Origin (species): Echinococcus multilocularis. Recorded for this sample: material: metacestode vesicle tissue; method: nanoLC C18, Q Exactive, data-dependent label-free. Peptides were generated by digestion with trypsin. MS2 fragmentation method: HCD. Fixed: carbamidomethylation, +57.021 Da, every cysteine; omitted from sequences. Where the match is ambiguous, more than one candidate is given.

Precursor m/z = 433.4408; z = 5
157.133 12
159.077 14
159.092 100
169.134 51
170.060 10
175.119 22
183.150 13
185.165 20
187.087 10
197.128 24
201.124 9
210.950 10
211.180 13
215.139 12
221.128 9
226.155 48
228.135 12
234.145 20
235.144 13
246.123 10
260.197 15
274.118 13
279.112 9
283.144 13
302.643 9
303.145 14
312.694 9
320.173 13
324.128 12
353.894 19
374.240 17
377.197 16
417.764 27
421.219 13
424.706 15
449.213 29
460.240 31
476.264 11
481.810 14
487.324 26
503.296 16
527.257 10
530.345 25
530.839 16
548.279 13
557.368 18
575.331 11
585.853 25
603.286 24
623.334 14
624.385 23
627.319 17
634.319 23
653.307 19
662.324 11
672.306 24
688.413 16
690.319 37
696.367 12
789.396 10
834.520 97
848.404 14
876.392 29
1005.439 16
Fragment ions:
159.092 immonium W
235.144 a2
260.197 y2
312.694 y5^2
353.894 y9^3
374.240 y3
417.764 y7^2
449.213 int YRE
481.810 y8^2
487.324 y4
530.345 y9^2
548.279 b4
575.331 int PLHLN
585.853 y10-H2O^2
624.385 y5
627.319 b5-H2O
688.413 int PLHLNL
789.396 b7
834.520 y7
Proposed peptide: VYREPGSWEPKPLHLNLK (very strong)
Modified residues: none
Formula: C101H155N27O26
Error: +1.8 ppm
Cleavages seen: 9 of 17
Protein: Geranylgeranyl pyrophosphate synthase (A0A068Y656)
Measured neutral mass: 2162.168 Da
Residues whose order the peaks leave open: V1-E4, P5-S7, W8-E9, P12-L13, L17-K18